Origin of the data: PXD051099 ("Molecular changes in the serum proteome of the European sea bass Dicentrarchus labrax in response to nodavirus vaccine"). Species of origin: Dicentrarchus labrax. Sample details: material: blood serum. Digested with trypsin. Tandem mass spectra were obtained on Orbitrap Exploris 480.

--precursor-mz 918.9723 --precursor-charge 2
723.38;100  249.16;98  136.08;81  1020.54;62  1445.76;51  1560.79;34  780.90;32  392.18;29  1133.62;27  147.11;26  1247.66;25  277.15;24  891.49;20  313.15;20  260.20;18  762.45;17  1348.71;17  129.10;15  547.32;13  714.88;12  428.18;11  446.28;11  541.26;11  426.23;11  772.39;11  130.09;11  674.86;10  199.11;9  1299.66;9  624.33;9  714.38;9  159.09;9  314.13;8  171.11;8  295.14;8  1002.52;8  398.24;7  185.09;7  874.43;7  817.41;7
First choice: YIDPTNIEESKTWLK
Estimated probability: 99%
Alternative assignments: none found
Mods: none | Elemental formula: C84H129N19O27 | Precursor error: -0.3 ppm | Cleavages seen: 12 of 14 | Cleavage: one end was not made by the enzyme
Peak identities: y1-H2O 129.10, y1-NH3 130.09, imm. Y 136.08, y1 147.11, imm. W 159.09, int. PT-CO 171.11, int. PT 199.11, a2 249.16, y2 260.20, b2 277.15, int. PTN-H2O 295.14, int. PTN 313.15, int. DPT 314.13, b3 392.18, int. PTNI 426.23, int. DPTN 428.18, y3 446.28, y4 547.32, y10^2 624.33, y11^2 674.86, y12-H2O^2 714.38, y12-NH3^2 714.88, y12^2 723.38, y6 762.45, y13-NH3^2 772.39, y13^2 780.90, b7 817.41, y7 891.49, y8-H2O 1002.52, y8 1020.54, y9 1133.62, y10 1247.66, y11 1348.71, y12 1445.76, y13 1560.79